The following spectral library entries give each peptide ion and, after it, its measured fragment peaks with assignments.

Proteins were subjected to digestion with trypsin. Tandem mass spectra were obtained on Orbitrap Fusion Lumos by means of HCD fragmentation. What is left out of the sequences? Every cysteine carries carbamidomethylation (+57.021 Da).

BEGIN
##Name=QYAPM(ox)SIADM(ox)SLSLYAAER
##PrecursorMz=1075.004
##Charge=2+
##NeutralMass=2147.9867
175.118 <24> (y1)
178.262 <100>
178.268 <14>
237.133 <35>
245.094 <25>
264.133 <15> (a2)
292.128 <12> (b2)
314.114 <13> (PM(ox)S-18 internal)
332.126 <16> (PM(ox)S internal)
336.202 <22>
363.166 <18> (b3)
427.201 <12>
428.213 <14>
446.234 <16> (y4)
458.187 <19>
504.320 <16>
568.121 <68>
571.266 <14>
609.295 <17> (y5)
628.328 <26>
702.311 <16>
809.412 <26> (y7)
850.429 <14>
861.918 <16> (y16-64(2+))
893.911 <12> (y16(2+))
1009.524 <21> (y9)
1033.991 <12>
1092.562 <26> (y10-64)
1156.558 <13> (y10)
1182.645 <34>
1207.595 <19> (y11-64)
1271.583 <13> (y11)
1278.626 <53> (y12-64)
1342.623 <37> (y12)
1391.725 <13>
1469.752 <13>
1478.739 <16> (y14-64)
1658.828 <16>
1722.836 <16> (y16-64)
1814.875 <23>
END
Match probability: 99%